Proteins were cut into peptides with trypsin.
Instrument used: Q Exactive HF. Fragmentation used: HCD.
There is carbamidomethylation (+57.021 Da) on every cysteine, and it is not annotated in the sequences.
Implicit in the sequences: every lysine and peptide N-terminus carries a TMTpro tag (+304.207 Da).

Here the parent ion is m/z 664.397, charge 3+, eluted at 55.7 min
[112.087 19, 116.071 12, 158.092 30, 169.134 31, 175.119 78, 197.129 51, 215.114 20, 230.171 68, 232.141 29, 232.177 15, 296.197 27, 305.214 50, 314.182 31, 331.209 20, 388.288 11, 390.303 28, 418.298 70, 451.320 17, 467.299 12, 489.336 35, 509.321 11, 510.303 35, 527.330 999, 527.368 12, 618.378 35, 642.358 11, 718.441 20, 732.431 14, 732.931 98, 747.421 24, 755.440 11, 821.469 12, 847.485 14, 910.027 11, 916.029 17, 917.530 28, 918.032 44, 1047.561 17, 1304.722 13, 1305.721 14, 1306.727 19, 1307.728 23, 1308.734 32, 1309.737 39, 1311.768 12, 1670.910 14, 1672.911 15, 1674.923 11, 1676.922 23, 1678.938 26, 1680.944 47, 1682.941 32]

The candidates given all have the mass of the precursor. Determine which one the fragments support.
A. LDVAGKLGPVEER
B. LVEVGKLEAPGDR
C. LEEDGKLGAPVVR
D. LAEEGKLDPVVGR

D.

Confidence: very high
Peaks accounted for: 175.119 -> y1, 232.141 -> y2, 331.209 -> y3, 527.330 -> y5, 642.358 -> y6, 755.440 -> y7, 418.298 -> b1, 489.336 -> b2, 618.378 -> b3, 747.421 -> b4, 732.931 -> b8²⁺, 158.092 -> y1-NH3, 215.114 -> y2-NH3, 314.182 -> y3-NH3, 510.303 -> y5-NH3, 390.303 -> a1, 169.134 -> int PV-CO, 197.129 -> int PV, 296.197 -> int PVV, 718.441 -> int GKLD, 112.087 -> immonium R-NH3, 305.214 -> whole tag